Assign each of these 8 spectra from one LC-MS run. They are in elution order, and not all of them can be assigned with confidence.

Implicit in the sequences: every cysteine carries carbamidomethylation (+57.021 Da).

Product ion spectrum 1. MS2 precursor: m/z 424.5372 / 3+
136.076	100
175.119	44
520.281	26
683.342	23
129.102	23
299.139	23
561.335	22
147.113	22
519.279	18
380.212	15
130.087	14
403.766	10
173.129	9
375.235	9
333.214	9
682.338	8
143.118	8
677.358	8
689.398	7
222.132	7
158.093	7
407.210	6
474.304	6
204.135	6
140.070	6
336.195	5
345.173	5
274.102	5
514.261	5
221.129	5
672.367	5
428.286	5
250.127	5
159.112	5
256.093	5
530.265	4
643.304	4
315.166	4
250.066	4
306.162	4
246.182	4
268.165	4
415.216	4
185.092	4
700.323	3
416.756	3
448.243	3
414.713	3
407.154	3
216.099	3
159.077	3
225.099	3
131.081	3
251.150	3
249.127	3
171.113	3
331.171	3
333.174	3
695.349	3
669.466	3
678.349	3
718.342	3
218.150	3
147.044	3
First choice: no peptide assigned

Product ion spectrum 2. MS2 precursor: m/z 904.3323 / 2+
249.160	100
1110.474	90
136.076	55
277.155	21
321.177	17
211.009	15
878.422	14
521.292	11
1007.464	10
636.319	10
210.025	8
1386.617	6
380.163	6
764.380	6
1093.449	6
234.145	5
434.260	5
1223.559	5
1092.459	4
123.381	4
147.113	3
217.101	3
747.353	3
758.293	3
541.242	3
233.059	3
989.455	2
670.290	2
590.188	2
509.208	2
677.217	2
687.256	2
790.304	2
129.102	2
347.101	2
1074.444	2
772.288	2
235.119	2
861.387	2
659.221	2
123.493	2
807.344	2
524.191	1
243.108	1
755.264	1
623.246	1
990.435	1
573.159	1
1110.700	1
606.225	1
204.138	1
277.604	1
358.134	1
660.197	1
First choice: unknown

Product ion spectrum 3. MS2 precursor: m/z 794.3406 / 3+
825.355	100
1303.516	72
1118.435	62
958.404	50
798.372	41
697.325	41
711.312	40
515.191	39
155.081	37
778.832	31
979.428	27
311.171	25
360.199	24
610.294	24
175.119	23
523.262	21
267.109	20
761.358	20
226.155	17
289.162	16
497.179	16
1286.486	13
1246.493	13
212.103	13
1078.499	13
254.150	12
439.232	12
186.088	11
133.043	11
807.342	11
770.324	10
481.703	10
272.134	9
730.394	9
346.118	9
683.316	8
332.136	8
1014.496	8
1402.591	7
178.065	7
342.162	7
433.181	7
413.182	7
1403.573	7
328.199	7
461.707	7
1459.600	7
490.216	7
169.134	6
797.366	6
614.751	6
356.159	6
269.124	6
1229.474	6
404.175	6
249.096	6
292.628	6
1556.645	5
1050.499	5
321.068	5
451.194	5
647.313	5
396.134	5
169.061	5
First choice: HEM[Oxidation]TPVNPGVGQCCTSSYANR (confidence 0.99)
Molecular formula: C95H149N31O35S3 | Calculated monoisotopic mass: 2379.9994 Da | Error: +0.2 ppm | Cleavages seen: 17 of 20 | From protein: Alpha-fetoprotein (AFP, P02771)
Fragment annotation:
133.043,imm C(cam)
155.081,internal PG
175.119,y1
186.088,internal GQ
212.103,internal NP
249.096,b2-H2O
254.150,internal PGV
267.109,b2
269.124,internal NPG
272.134,y2-NH3
289.162,y2
311.171,internal PVN
321.068,internal CC
346.118,internal GQC
356.159,b6++
360.199,y3
396.134,b3-H2O
404.175,b7-H2O++
413.182,b7++
439.232,internal PGVGQ
451.194,b4-CH4SO
461.707,b8++
481.703,b9-NH3++
490.216,b9++
497.179,b4-H2O
515.191,b4
523.262,y4
610.294,y5
614.751,y10-H2O++
647.313,b6-CH4SO
683.316,a6
697.325,y6
711.312,b6
761.358,b7-CH4SO
770.324,y14-NH3++
778.832,y14++
797.366,a7
798.372,y7
807.342,b7-H2O
825.355,b7
958.404,y8
979.428,b9
1014.496,b10-CH4SO
1050.499,a10
1078.499,b10
1118.435,y9
1229.474,y10-NH3
1246.493,y10
1286.486,y11-NH3
1303.516,y11
1402.591,y12
1459.600,y13
1556.645,y14

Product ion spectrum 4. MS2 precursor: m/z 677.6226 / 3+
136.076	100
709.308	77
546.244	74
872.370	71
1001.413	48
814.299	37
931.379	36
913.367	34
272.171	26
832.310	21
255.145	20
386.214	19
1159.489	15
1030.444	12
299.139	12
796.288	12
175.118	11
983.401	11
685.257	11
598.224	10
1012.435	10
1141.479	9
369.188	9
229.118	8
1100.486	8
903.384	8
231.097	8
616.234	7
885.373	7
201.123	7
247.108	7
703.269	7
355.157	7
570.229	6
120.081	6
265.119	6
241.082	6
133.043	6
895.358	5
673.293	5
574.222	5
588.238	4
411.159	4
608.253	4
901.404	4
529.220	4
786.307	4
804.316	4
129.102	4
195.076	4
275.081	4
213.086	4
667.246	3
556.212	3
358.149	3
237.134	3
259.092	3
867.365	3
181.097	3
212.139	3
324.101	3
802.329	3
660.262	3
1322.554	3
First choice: EEYGHSEVVEYYCNPR (confidence 0.99)
Molecular formula: C88H123N23O31S | Calculated monoisotopic mass: 2029.8476 Da | Error: -0.8 ppm | Cleavages seen: 12 of 15 | From protein: Complement factor H (CFH, P08603)
Fragment annotation:
133.043,imm C(cam)
136.076,imm Y
175.118,y1
201.123,internal EV-CO
229.118,internal EV
231.097,a2
241.082,b2-H2O
255.145,y2-NH3
259.092,b2
272.171,y2
275.081,internal CN
324.101,internal YC
355.157,y5++
358.149,internal YGH
369.188,y3-NH3
386.214,y3
411.159,internal GHSE
529.220,y4-NH3
546.244,y4
588.238,a5
598.224,b5-H2O
616.234,b5
685.257,b6-H2O
703.269,b6
709.308,y5
804.316,a7
814.299,b7-H2O
832.310,b7
872.370,y6
903.384,a8
913.367,b8-H2O
931.379,b8
983.401,y7-H2O
1001.413,y7
1012.435,b9-H2O
1030.444,b9
1100.486,y8
1141.479,b10-H2O
1159.489,b10
1322.554,b11

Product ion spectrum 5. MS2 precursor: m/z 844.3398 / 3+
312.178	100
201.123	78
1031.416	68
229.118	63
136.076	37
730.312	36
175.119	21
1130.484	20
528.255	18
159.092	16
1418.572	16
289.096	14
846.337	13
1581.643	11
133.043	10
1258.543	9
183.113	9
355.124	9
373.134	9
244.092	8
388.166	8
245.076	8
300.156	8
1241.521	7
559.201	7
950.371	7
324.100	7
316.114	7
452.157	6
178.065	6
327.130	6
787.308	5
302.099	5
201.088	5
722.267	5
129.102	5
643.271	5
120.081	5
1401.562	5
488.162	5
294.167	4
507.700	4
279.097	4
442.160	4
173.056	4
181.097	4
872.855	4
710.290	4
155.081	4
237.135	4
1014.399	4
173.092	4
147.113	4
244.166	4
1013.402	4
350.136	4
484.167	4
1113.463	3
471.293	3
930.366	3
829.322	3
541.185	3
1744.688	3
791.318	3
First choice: VEAGDEADYYCQVWDSSSDHPT (confidence 0.99)
Molecular formula: C107H147N27O43S | Calculated monoisotopic mass: 2529.9867 Da | Error: +4.3 ppm | Cleavages seen: 11 of 21 | From protein: Immunoglobulin lambda variable 3-21 (IGLV3-21, P80748)
Fragment annotation:
133.043,imm C(cam)
136.076,imm Y
159.092,imm W
173.056,internal GD
173.092,internal EA-CO
201.088,internal EA
201.123,a2
229.118,b2
244.092,internal AGD
245.076,internal DE
279.097,internal DY
289.096,internal CQ
300.156,b3
302.099,internal GDE
316.114,internal DEA
324.100,internal YC
350.136,internal ADY
388.166,internal CQV
442.160,internal DYY
643.271,y6
730.312,y7
787.308,b8
791.318,y13++
872.855,y14++
930.366,y15++
950.371,b9
1013.402,y9-H2O
1014.399,y9-H2O iso1
1031.416,y9
1113.463,b10
1130.484,y10
1241.521,y11-NH3
1258.543,y11
1401.562,y12-NH3
1418.572,y12
1581.643,y13
1744.688,y14

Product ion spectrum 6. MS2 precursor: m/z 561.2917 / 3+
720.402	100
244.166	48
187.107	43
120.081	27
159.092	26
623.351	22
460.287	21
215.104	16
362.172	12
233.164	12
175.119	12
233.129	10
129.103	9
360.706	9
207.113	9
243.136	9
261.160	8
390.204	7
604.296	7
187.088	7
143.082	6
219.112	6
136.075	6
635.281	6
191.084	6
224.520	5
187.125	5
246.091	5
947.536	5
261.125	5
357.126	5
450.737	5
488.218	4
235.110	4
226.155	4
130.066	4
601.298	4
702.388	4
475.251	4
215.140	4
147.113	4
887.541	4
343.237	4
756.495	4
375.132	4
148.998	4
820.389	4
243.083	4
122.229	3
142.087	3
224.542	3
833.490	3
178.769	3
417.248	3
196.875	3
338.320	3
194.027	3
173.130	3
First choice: DVFLEMNIPYSVVR (confidence 0.99)
Molecular formula: C77H120N18O22S | Calculated monoisotopic mass: 1680.8545 Da | Error: -0.7 ppm | Cleavages seen: 10 of 13 | From protein: Complement C5 (C5, P01031)
Fragment annotation:
120.081,imm F
136.075,imm Y
175.119,y1
187.107,a2
215.104,b2
215.140,internal LE-CO
233.129,internal PY-CO
233.164,internal FL-CO
243.136,internal LE
246.091,internal MN
261.125,internal PY
261.160,internal FL
360.706,y6++
362.172,b3
375.132,internal EMN
390.204,internal FLE
417.248,y7++
460.287,y4
475.251,b4
488.218,internal LEMN
604.296,b5
623.351,y5
702.388,y6-H2O
720.402,y6
833.490,y7
947.536,y8

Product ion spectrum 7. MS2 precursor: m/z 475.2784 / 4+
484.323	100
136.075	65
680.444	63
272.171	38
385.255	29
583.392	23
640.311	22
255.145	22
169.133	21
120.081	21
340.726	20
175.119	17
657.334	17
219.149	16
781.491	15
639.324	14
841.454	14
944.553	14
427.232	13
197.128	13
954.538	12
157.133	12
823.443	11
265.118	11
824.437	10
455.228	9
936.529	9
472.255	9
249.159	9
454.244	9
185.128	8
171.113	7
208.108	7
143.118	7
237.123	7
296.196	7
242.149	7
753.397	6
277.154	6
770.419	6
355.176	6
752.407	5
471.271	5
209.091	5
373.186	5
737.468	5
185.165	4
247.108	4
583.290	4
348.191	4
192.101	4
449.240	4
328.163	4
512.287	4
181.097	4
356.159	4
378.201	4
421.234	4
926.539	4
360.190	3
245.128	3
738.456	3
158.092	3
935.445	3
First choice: QPFVQGLALYTPVVLPR (confidence 0.99)
Molecular formula: C91H144N22O22 | Calculated monoisotopic mass: 1897.0826 Da | Error: +1.0 ppm | Cleavages seen: 13 of 16 | From protein: Angiotensinogen (AGT, P01019)
Fragment annotation:
120.081,imm F
136.075,imm Y
143.118,internal GL-CO
157.133,internal LA-CO
158.092,y1-NH3
169.133,internal PV-CO
171.113,internal GL
175.119,y1
185.128,internal LA
197.128,internal PV
208.108,b2-H2O
209.091,b2-NH3
237.123,internal YT-CO
242.149,internal GLA
245.128,internal PF
247.108,internal YT-H2O
249.159,internal LY-CO
255.145,y2-NH3
265.118,internal YT
272.171,y2
277.154,internal LY
296.196,internal PVV
340.726,y6++
348.191,internal ALY
355.176,b3-H2O
356.159,b3-NH3
360.190,internal LYT-H2O
373.186,b3
378.201,internal LYT
385.255,y3
449.240,internal ALYT
454.244,b4-H2O
455.228,b4-NH3
472.255,b4
484.323,y4
583.290,b5-NH3
583.392,y5
639.324,b6-H2O
640.311,b6-NH3
657.334,b6
680.444,y6
752.407,b7-H2O
753.397,b7-NH3
770.419,b7
781.491,y7
823.443,b8-H2O
841.454,b8
926.539,y8-H2O
936.529,b9-H2O
944.553,y8
954.538,b9

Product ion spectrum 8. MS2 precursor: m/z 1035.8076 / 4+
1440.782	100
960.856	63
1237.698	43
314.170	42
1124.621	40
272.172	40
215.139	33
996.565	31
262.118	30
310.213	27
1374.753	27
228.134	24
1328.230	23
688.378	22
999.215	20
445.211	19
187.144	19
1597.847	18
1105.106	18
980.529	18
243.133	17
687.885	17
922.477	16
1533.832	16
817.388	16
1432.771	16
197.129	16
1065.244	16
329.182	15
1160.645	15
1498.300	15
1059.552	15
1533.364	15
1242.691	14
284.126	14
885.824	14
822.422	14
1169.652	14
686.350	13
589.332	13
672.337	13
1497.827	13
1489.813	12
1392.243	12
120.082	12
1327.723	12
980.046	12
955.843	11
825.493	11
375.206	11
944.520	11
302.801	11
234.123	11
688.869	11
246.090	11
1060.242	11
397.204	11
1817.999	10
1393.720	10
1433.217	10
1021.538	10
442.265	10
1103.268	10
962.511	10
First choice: LTLNFNMLEALPEGLFQHLAALESLHLQGNQLQALPR (confidence 0.90)
Molecular formula: C187H299N51O53S | Calculated monoisotopic mass: 4139.1990 Da | Error: +0.6 ppm | Cleavages seen: 17 of 36 | From protein: Carboxypeptidase N subunit 2 (CPN2, P22792)
Fragment annotation:
120.082,imm F
187.144,a2
197.129,b2-H2O
215.139,b2
228.134,internal LN
234.123,internal NF-CO
243.133,internal LE
246.090,internal NM
262.118,internal NF
272.172,y2
284.126,internal PEG
310.213,b3-H2O
314.170,internal LEA
329.182,internal TLN
375.206,internal LNF
442.265,b4
445.211,internal MLEA
589.332,b5
672.337,internal PEGLFQ
686.350,b6-NH3
687.885,y12++
817.388,b7-NH3
825.493,y7
944.520,y17++
960.856,y26+++
980.046,y18++
996.565,y9
1065.244,y29+++
1105.106,y20++
1124.621,y10
1160.645,y21-NH3++
1237.698,y11
1242.691,y22++
1327.723,y24++
1328.230,y24++ iso1
1374.753,y12
1392.243,y25++
1440.782,y26++

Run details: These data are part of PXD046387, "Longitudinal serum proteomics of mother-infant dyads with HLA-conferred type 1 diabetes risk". The material is from Homo sapiens. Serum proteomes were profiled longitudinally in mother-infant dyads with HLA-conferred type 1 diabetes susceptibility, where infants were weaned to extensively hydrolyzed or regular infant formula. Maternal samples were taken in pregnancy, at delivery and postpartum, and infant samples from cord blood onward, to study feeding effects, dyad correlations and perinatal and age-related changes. Sample conditions: material: cord blood serum; clinical group: HLA-conferred type 1 diabetes risk; time: birth. Proteins were proteolysed with trypsin. Peptides were fragmented with HCD and the spectra were recorded on Q Exactive HF.